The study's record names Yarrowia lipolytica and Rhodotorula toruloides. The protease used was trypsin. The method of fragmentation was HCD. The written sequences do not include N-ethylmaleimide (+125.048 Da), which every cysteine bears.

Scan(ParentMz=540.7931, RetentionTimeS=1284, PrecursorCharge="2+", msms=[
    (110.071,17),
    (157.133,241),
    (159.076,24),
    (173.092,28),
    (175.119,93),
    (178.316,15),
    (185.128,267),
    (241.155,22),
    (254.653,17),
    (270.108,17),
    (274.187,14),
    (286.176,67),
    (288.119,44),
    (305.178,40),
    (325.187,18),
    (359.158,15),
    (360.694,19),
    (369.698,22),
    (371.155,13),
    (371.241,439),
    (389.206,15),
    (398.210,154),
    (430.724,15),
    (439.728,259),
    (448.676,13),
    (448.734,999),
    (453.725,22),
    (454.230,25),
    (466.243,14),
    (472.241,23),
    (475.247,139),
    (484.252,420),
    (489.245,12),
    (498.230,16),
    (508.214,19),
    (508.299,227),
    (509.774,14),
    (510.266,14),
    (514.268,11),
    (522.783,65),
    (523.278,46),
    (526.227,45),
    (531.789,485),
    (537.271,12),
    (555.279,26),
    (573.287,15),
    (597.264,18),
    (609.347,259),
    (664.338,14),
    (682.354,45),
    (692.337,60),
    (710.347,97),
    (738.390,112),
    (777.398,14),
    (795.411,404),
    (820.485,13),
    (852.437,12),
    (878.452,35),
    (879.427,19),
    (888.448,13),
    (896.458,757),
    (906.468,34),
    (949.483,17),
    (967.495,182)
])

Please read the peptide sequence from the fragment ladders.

With a charge of 2+, the precursor at m/z 540.7931 amounts to 1079.572 Da as a neutral molecule.

The y ladder begins at 19.018 (water plus a proton) and is read from the C-terminus:
y1 175.119: +156.101 = R
y2 274.187: +99.068 = V
y3 371.241: +97.054 = P
y4 508.299: +137.058 = H
y5 609.347: +101.048 = T
y6 738.390: +129.043 = E
y7 795.411: +57.021 = G
y8 896.458: +101.047 = T
y9 967.495: +71.037 = A
Last y ion to MH+: 113.08 = L/I

b ladder (N-terminus first), start = proton (1.007):
b2 185.128: +184.121 = possibly A + L/I (order not shown)
b3 286.176: +101.048 = T
b(n) 472.241: +186.065 = possibly W, or A + D, or E + G (order not shown)
b(n) 573.287: +101.046 = T
b(n) 710.347: +137.060 = H
b(n) 906.468: +196.121 = possibly P + V (order not shown)
From the final b ion to the whole peptide (MH+ minus water): 156.10 = R

The peptide that matches is LATGETHPVR, with a calculated mass of 1079.572 Da. The ladders do not distinguish L from I.

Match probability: 0.99
Fragment assignments: 110.07 Imm-H; 157.13 a2; 159.08 internal TG; 173.09 internal AT; 175.12 y1; 185.13 b2; 270.11 internal TGE-18; 274.19 y2; 286.18 b3; 288.12 internal TGE; 305.18 y5(2+); 325.19 b4-18; 359.16 internal ATGE; 360.69 y6-18(2+); 369.70 y6(2+); 371.24 y3; 389.21 y7-18(2+); 398.21 y7(2+); 439.73 y8-18(2+); 448.73 y8(2+); 454.23 b5-18; 472.24 b5; 475.25 y9-18(2+); 484.25 y9(2+); 508.30 y4; 531.79 precursor-18(2+); 555.28 b6-18; 573.29 b6; 609.35 y5; 682.35 a7; 692.34 b7-18; 710.35 b7; 738.39 y6; 777.40 y7-18; 795.41 y7; 878.45 y8-18; 879.43 y8-17; 896.46 y8; 906.47 b9; 949.48 y9-18; 967.50 y9